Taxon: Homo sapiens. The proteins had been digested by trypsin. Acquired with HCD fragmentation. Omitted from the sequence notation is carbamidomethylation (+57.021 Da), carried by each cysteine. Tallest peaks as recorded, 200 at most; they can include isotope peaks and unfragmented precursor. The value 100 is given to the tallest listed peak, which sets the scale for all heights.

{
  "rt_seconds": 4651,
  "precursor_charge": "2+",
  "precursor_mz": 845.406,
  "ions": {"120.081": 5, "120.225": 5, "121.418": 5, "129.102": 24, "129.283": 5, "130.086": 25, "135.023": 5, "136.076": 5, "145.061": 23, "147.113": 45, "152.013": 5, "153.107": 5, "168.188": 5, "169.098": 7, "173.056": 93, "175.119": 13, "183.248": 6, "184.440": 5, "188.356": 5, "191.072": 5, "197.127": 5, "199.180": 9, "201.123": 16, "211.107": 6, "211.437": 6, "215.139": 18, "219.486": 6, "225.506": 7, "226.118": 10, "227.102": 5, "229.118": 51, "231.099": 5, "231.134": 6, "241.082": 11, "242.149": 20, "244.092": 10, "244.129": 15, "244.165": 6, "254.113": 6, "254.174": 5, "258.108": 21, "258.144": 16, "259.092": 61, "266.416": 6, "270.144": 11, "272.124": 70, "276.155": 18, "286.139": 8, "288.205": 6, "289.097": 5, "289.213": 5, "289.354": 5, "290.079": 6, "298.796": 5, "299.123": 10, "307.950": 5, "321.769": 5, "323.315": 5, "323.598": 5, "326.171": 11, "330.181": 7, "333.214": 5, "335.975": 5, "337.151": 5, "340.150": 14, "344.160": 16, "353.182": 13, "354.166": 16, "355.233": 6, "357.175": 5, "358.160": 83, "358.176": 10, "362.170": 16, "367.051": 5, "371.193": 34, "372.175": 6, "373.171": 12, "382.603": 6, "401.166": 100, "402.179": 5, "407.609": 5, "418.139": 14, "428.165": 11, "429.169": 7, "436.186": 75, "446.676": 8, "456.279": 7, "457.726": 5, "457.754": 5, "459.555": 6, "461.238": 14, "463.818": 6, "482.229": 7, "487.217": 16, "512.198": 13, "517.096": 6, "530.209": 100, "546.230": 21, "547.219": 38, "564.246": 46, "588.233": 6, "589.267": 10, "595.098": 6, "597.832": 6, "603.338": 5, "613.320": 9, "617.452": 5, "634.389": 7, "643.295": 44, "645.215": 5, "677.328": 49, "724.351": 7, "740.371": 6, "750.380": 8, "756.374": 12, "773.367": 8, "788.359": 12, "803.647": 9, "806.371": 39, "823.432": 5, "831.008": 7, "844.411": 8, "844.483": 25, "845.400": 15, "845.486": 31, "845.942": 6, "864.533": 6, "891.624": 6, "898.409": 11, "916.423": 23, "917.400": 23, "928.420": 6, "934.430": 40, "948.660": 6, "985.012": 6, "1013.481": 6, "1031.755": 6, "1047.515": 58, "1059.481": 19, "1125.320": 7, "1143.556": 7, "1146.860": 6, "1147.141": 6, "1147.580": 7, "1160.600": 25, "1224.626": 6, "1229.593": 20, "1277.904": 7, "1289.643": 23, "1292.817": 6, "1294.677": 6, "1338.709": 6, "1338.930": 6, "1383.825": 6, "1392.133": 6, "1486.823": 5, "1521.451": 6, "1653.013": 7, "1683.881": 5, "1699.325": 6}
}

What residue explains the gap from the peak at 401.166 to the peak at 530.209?
Between the peaks lies a gap of 129.043, matching glutamate (E), for which the residue mass is 129.043.

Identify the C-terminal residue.
Lysine (K).

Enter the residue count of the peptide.
Number of residues: 13.

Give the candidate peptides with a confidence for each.
- (+43.01)-EVEELLQEIQCEK (confidence 99%)

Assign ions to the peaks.
y1 = 147.113, y2 = 276.155, y3 = 436.186, y4 = 564.246, y5 = 677.328, y6 = 806.371, y7 = 934.430, y8 = 1047.515, y9 = 1160.600, y10 = 1289.643, b1 = 173.056, b2 = 272.124, b3 = 401.166, b4 = 530.209, b5 = 643.295, b6 = 756.374, b8 = 1013.481, y1-H2O = 129.102, y1-NH3 = 130.086, y2-H2O = 258.144, y4-H2O = 546.230, y4-NH3 = 547.219, y6-H2O = 788.359, y7-H2O = 916.423, y7-NH3 = 917.400, y12-H2O 2+ = 750.380, b2-H2O = 254.113, b4-H2O = 512.198, a1 = 145.061, a2 = 244.129, a3 = 373.171, p 2+ = 845.400, int(VE-CO) = 201.123, int(VE-H2O) = 211.107, int(VE) = 229.118, int(EE-CO) = 231.099, int(EE-H2O) = 241.082, int(LQ) = 242.149, int(QE) = 258.108, int(EE) = 259.092, int(QC) = 289.097, int(CE) = 290.079, int(VEE-H2O) = 340.150, int(LQE-H2O) = 353.182, int(EEL-H2O) = 354.166, int(LLQ) = 355.233, int(VEE) = 358.160, int(LQE) = 371.193, int(EEL) = 372.175, int(IQC) = 402.179, int(QCE) = 418.139

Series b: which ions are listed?
b1, b2, b3, b4, b5, b6 and b8.

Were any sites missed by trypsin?
No site was missed.